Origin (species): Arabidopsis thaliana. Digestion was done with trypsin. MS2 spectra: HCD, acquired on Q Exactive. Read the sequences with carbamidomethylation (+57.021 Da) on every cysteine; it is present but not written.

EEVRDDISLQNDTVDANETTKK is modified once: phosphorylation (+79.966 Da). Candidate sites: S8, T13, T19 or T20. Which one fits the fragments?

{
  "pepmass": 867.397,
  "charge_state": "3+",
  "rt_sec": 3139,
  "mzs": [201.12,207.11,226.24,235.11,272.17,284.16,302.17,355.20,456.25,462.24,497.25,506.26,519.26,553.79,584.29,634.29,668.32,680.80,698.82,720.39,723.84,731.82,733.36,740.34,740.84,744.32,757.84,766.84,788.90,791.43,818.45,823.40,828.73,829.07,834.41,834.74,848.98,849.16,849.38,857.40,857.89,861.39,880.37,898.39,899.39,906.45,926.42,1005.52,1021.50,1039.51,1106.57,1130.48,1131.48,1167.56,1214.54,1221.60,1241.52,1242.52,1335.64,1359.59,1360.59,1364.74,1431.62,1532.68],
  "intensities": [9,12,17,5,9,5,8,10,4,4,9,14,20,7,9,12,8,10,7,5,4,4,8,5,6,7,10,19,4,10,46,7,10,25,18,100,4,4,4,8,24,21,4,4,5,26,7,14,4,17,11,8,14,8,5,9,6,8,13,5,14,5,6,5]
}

So it is S8: EEVRDDIS(+79.97)LQNDTVDANETTKK. Putting the modification on S8 matches y10 at 1106.57, y11 at 1221.60 and y12 at 1335.64; putting it on T13 does not. Ion evidence (y8 at 906.45, y9 at 1005.52 and y12 at 1335.64) fits S8, not T19. Checked against y8 at 906.45, y9 at 1005.52 and y12 at 1335.64: S8 fits, no fit for T20.

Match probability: 0.99
Annotation: TV internal = 201.12; y10(2+) = 553.79; b10-H3PO4(2+) = 584.29; y12(2+) = 668.32; b12-H3PO4(2+) = 698.82; y6 = 720.39; y13-NH3(2+) = 723.84; b6 = 744.32; y14(2+) = 788.90; y7 = 791.43; precursor-H3PO4(3+) = 834.74; b7 = 857.40; precursor-H2O(3+) = 861.39; y8 = 906.45; b8-H3PO4 = 926.42; y9 = 1005.52; b9-H3PO4 = 1039.51; y10 = 1106.57; b10-H3PO4 = 1167.56; y11 = 1221.60; y12 = 1335.64